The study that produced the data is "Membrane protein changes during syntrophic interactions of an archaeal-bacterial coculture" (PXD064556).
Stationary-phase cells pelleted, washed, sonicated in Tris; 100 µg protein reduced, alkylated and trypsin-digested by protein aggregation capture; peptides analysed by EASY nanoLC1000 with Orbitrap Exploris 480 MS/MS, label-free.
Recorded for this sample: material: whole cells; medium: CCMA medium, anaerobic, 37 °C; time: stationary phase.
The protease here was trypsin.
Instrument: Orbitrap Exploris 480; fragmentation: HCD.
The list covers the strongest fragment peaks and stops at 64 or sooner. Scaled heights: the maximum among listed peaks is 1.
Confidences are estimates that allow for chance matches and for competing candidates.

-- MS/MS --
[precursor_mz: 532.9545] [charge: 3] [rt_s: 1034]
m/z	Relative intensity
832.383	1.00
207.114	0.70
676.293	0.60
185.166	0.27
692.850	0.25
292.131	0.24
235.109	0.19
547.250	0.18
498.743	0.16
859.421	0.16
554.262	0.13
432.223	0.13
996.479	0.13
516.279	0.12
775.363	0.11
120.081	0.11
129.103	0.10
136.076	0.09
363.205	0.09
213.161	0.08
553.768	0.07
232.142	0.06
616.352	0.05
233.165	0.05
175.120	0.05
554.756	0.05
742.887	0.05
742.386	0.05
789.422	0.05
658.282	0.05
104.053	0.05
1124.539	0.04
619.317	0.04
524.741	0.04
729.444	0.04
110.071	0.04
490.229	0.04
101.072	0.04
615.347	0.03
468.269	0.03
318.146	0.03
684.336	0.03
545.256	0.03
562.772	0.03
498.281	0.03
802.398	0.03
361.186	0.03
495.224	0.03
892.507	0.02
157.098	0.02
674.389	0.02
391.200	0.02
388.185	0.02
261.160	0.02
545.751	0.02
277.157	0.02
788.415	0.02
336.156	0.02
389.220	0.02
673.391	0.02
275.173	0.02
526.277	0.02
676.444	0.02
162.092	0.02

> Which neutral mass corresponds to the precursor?
Neutral mass: 1595.842 Da; formula: (m/z − 1.00728) × 3.

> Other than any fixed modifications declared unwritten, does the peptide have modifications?
The answer is no.

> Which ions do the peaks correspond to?
y1 at 175.12, y4 at 468.27, y7 at 802.40, y8 at 859.42, y9 at 996.48, y9++ at 498.74, y10 at 1124.54, y10++ at 562.77, y11++ at 619.32, y12++ at 692.85, y13++ at 742.39, b2 at 213.16, y9-NH3++ at 490.23, y10-NH3++ at 554.26, y12-NH3++ at 684.34, a2 at 185.17, FIQ internal at 389.22, FIQH internal at 526.28, immonium Q at 101.07, immonium H at 110.07, immonium F at 120.08, immonium Y at 136.08, y13++ isotope at 742.89

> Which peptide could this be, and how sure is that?
LVFIQHGGNYGHVR (prob. 0.99)
Likely co-fragmented peptide: SFGVEDAEGR (2+, m/z 533.75): y2 at 232.14, b2 at 235.11, b3 at 292.13, y3 at 361.19, b4 at 391.20, y4 at 432.22, y5 at 547.25, y6 at 676.29, y7 at 775.36, y8 at 832.38